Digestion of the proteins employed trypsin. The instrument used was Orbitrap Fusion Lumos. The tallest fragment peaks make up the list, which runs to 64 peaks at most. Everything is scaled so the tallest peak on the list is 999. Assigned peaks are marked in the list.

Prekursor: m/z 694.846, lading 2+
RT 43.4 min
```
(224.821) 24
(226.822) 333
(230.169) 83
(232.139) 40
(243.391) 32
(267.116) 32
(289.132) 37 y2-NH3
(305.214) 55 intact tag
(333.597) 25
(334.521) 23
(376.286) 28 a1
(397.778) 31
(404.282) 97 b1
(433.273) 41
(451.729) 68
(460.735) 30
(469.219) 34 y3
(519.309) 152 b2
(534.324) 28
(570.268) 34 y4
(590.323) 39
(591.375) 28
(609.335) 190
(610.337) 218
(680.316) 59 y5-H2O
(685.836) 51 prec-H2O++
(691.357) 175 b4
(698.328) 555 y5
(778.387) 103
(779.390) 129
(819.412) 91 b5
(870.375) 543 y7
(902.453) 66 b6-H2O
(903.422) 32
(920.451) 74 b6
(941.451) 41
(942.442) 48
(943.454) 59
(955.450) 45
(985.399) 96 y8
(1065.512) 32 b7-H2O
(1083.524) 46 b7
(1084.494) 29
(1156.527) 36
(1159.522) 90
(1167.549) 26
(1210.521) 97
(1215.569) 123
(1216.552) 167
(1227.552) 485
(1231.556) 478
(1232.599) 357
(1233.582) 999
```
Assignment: [+304.2071]-VDGDQTYMR - very strong, 99%
Elemental formula: C52[13C]7H94N14[15N]2O20S | Share of listed intensity explained: 33% | Observed mass: 1387.677 Da | Peptide ends: one end was not made by the enzyme